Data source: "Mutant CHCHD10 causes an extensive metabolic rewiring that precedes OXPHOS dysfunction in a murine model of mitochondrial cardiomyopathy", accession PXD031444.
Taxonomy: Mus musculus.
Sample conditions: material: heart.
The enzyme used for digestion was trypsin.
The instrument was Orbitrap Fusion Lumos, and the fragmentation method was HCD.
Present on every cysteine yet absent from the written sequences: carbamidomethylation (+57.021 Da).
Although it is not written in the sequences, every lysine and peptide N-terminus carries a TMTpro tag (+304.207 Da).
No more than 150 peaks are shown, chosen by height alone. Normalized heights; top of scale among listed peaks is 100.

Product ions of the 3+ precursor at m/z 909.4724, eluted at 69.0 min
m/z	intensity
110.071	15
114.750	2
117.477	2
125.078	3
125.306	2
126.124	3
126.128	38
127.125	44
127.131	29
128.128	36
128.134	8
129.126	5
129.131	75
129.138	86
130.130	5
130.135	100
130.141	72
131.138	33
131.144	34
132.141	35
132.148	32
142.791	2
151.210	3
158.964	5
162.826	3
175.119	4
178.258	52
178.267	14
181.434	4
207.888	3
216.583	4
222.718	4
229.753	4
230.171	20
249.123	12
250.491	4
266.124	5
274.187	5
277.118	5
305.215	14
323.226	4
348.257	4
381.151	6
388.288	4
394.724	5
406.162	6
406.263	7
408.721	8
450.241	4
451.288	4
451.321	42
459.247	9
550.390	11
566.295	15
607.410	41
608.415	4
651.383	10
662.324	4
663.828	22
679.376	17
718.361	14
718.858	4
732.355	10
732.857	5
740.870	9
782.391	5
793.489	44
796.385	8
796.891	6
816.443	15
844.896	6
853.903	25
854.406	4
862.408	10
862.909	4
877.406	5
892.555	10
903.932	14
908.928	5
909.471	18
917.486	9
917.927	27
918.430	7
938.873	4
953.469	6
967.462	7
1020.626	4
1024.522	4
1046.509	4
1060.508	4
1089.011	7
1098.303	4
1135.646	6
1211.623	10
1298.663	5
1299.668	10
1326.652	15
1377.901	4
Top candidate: TCIHTFFDHQDQVWGVK (prob. 99%)
Elemental formula: C112[13C]14H186N28[15N]4O33S
Monoisotopic mass: 2725.3932 Da
Precursor mass error: +0.8 ppm
Share of listed intensity explained: 80%
Protein match: Superkiller complex protein 8 (Skic8, Q9ERF3)
Protein positions: 265-281
Protein's organism: Mus musculus
Order taken from the database: none
Peak labels:
* 451.321 = y1
* 550.390 = y2
* 607.410 = y3
* 793.489 = y4
* 892.555 = y5
* 1020.626 = y6
* 1135.646 = y7
* 1024.522 = y14 2+
* 406.263 = b1
* 566.295 = b2
* 679.376 = b3
* 816.443 = b4
* 408.721 = b4 2+
* 917.486 = b5
* 459.247 = b5 2+
* 1211.623 = b7
* 1326.652 = b8
* 663.828 = b8 2+
* 732.355 = b9 2+
* 796.385 = b10 2+
* 853.903 = b11 2+
* 917.927 = b12 2+
* 967.462 = b13 2+
* 1060.508 = b14 2+
* 1089.011 = b15 2+
* 450.241 = b5-H2O 2+
* 844.896 = b11-H2O 2+
* 651.383 = a3
* 1298.663 = a8
* 909.471 = parent 3+
* 249.123 = internal TF
* 266.124 = internal HQ
* 381.151 = internal DHQ
* 110.071 = immonium H
* 305.215 = whole tag
* 126.124 = reporter ion
* 126.128 = reporter ion
* 127.125 = reporter ion
* 127.131 = reporter ion
* 128.128 = reporter ion
* 128.134 = reporter ion
* 129.126 = reporter ion
* 129.131 = reporter ion
* 129.138 = reporter ion
* 130.130 = reporter ion
* 130.135 = reporter ion
* 130.141 = reporter ion
* 131.138 = reporter ion
* 131.144 = reporter ion
* 132.141 = reporter ion
* 132.148 = reporter ion
* 608.415 = y3 isotope
* 732.857 = b9 2+ isotope
* 796.891 = b10 2+ isotope
* 854.406 = b11 2+ isotope
* 918.430 = b12 2+ isotope